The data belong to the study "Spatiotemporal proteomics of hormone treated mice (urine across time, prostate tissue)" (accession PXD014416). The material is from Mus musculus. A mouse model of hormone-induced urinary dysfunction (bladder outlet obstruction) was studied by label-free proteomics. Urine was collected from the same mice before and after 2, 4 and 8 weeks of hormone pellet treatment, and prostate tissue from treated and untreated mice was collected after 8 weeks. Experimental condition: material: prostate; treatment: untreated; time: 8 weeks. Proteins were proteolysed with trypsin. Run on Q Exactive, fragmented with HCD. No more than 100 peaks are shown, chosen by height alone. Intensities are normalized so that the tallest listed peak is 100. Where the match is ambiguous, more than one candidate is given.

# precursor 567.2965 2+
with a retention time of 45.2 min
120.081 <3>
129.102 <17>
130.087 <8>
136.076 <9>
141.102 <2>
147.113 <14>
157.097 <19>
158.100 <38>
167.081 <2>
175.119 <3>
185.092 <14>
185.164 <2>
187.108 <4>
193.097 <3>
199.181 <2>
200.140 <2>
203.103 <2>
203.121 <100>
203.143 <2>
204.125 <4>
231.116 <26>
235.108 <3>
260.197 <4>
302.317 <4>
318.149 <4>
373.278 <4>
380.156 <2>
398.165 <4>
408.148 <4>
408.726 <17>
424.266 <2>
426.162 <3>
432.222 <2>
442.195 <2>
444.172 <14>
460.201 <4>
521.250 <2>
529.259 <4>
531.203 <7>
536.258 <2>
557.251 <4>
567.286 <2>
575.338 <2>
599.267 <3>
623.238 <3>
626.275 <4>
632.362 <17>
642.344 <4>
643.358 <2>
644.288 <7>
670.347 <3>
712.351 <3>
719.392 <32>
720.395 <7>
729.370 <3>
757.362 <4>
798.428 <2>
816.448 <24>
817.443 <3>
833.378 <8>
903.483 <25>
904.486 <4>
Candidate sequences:
  MVSPSGSDLLK [0.99]
PTMs: none
Error: -1.2 ppm
Share of listed intensity explained: 69%
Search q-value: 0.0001
Protein's organism: Mus musculus
Neutral mass: 1132.578 Da
Residues whose order the peaks leave open: M1-V2, S7-D8
Assigned peaks:
  147.113 y1
  260.197 y2
  373.278 y3
  575.338 y5
  632.362 y6
  719.392 y7
  816.448 y8
  408.726 y8²⁺
  903.483 y9
  231.116 b2
  318.149 b3
  129.102 y1-H2O
  130.087 y1-NH3
  798.428 y8-H2O
  203.121 a2
  157.097 internal-SP-CO
  167.081 internal-SP-H2O
  185.092 internal-SP
  187.108 internal-VS
  444.172 internal-PSGSD
  204.125 a2+i
  720.395 y7+i
  904.486 y9+i